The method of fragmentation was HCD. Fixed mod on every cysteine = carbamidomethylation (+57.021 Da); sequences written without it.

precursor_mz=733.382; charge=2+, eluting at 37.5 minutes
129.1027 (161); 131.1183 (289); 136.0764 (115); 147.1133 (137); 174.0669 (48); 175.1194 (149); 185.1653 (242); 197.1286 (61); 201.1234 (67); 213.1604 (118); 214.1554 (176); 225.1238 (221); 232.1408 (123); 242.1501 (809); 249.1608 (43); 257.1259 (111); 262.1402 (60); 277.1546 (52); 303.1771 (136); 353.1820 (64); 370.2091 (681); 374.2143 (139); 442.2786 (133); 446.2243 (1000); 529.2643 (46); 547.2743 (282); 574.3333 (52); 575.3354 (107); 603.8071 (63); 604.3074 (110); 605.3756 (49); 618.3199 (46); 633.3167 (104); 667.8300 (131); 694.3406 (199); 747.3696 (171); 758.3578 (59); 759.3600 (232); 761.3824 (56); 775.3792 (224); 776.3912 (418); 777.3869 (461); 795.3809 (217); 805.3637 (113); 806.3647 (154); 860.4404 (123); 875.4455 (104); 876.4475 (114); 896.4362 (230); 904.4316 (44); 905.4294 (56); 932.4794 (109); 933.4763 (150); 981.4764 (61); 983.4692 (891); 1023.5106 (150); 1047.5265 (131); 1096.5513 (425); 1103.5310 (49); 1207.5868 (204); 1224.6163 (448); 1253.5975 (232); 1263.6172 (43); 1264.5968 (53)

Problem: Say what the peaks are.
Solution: 147.1133 -> y_1 | 262.1402 -> y_2 | 446.2243 -> y_4 | 547.2743 -> y_5 | 694.3406 -> y_6 | 896.4362 -> y_8 | 983.4692 -> y_9 | 1096.5513 -> y_10 | 1224.6163 -> y_11 | 242.1501 -> b_2 | 370.2091 -> b_3 | 129.1027 -> y_1-H2O | 529.2643 -> y_5-H2O | 1207.5868 -> y_11-NH3 | 603.8071 -> y_11-H2O++ | 667.8300 -> y_12-H2O++ | 225.1238 -> b_2-NH3 | 353.1820 -> b_3-NH3 | 214.1554 -> a_2 | 201.1234 -> int(IS) | 257.1259 -> int(QQ)

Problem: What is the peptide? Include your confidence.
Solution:
* LQQISTTFTPSDK (confidence 99%)

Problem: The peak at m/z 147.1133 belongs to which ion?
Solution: m/z 147.1133: y_1, the last residue (K), charge 1+.

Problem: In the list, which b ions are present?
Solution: b2 and b3.

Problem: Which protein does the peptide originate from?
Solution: Alsin (ALS2, Q96Q42), residues 1559 to 1571.

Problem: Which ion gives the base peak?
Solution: The identity of the m/z 446.2243 peak is y_4: the last 4 residues (PSDK), charge 1+.